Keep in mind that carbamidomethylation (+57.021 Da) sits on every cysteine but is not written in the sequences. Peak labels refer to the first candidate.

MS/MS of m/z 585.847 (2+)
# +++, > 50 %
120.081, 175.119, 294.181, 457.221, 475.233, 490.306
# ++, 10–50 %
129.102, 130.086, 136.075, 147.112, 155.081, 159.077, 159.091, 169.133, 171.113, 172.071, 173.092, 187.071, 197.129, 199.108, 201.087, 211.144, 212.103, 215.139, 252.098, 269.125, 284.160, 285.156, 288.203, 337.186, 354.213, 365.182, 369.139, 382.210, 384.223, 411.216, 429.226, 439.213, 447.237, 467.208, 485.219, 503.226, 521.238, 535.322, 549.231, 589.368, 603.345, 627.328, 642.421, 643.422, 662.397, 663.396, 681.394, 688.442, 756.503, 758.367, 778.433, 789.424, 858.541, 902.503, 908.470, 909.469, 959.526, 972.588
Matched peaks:
y4	490.306
imm(F)	120.081
y2	294.181
y1-H2O	129.102
y6	688.442
y1	147.112
a2	171.113
y5	589.368
int(PNG)	269.125
b2	199.108
y8	858.541
y1-NH3	130.086
y9	972.588
b8	778.433
a3	285.156
y10++	535.322
int(NGLV)	384.223
b7	681.394
int(PNGL)	382.210
Plausible peptides:
- TPNGLVVPVFK: 99%
PTMs: none; Monoisotopic mass: 1169.6808 Da; Intensity explained: 35%; Cleavages seen: 9 of 10; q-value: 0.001; Order not fixed by the main ion series: G4-L5

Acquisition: The digest was prepared with trypsin. Tandem mass spectra were obtained on Q Exactive by means of HCD fragmentation.